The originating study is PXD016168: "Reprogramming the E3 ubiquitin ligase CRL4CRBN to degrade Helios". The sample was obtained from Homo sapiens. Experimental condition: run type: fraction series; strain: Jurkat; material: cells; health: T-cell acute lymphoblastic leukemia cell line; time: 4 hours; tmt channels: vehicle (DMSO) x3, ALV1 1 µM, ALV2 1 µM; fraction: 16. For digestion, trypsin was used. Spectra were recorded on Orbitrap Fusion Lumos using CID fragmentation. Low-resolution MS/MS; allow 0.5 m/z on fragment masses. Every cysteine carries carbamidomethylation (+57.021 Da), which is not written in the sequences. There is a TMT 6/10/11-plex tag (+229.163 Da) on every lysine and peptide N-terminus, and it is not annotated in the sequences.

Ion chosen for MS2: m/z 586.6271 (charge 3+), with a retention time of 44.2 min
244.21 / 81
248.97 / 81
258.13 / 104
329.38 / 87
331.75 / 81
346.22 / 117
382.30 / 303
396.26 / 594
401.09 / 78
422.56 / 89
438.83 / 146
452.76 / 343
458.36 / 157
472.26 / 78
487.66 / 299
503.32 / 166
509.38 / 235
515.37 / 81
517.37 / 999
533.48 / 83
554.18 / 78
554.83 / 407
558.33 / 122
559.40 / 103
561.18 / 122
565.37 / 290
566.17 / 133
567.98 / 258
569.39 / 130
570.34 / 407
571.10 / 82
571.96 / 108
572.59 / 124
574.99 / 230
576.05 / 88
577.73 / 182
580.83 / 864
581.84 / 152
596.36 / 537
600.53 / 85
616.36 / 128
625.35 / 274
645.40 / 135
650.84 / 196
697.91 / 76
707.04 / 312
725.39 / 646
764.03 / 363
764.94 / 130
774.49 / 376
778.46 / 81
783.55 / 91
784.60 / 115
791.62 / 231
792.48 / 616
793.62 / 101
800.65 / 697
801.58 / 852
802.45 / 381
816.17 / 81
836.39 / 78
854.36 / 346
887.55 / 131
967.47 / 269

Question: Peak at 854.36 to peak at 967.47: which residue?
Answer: Gap: 113.11 | Match: leucine or isoleucine (L/I) | Residue mass: 113.08

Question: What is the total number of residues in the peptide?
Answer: It contains 12 residues.

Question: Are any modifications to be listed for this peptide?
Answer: The answer is no.

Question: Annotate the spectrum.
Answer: [(346.22, "y3"), (509.38, "y4"), (596.36, "y5"), (725.39, "y6"), (854.36, "y7"), (967.47, "y8"), (515.37, "b2"), (331.75, "b3++"), (791.62, "b4"), (396.26, "b4++"), (452.76, "b5++"), (517.37, "b6++"), (625.35, "b8++"), (707.04, "b9++"), (764.03, "b10++"), (792.48, "b11++"), (836.39, "y7-H2O"), (645.40, "b3-NH3"), (887.55, "b5-NH3"), (697.91, "b9-H2O++"), (783.55, "b11-H2O++"), (580.83, "parent-H2O+++")]

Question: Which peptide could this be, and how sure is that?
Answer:
  REFELEESYNGR, probability 99%

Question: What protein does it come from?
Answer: FK506-binding protein 15 (FKBP15, Q5T1M5), residues 900 to 911.

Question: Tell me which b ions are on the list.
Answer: b2, b3, b4, b5, b6, b8, b9, b10 and b11.

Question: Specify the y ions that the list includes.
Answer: y3, y4, y5, y6, y7 and y8.

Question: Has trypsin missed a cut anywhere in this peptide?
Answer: 1 missed, following R1.